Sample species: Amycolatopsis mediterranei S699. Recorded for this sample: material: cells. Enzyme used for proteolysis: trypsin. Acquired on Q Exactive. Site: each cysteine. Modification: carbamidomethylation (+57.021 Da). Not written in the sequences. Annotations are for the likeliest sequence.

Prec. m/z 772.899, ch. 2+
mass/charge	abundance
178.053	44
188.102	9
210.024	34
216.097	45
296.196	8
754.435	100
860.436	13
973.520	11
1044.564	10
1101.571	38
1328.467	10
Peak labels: 188.102 -> a2; 216.097 -> b2; 860.436 -> y8; 973.520 -> y9; 1044.564 -> y10; 1101.571 -> y11
Proposed peptide: NTDIGAINSAEQLAK [90%]
PTMs: none
Formula: C64H109N19O25
Calculated mass: 1543.7842 Da
Intensity explained: 39%
Bonds covered: 5 of 14
Species: Amycolatopsis mediterranei
Neutral mass: 1543.783 Da